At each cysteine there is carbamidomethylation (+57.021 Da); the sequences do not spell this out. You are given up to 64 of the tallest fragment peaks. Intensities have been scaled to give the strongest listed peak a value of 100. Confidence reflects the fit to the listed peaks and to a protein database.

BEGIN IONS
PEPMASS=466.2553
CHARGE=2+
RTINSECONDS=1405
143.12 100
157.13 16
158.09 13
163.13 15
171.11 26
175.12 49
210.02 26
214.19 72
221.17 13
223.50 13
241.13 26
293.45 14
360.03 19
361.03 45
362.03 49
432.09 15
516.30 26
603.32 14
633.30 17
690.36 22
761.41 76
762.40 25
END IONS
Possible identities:
  AVASSPMLR: 0.99
Elemental formula: C39H70N12O12S
Theoretical neutral mass: 930.4957 Da
Intensity explained: 47%
Backbone bonds with an ion: 5 of 8
Stretches of unproven order: A1-V2, P6-L8
Labelled peaks:
* 143.12 = a2
* 158.09 = y1-NH3
* 171.11 = b2
* 175.12 = y1
* 516.30 = y4
* 603.32 = y5
* 690.36 = y6
* 761.41 = y7

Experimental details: The sample was sourced from Mycobacterium tuberculosis. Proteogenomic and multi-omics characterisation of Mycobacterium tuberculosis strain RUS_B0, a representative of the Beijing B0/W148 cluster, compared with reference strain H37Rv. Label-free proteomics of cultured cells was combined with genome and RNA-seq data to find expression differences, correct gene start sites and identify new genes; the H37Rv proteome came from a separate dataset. The sample: material: cells; medium: Middlebrook 7H9 with OADC; extract: whole-cell lysate, in-gel trypsin digest. The proteins underwent trypsin digestion. Spectrometer: Q Exactive.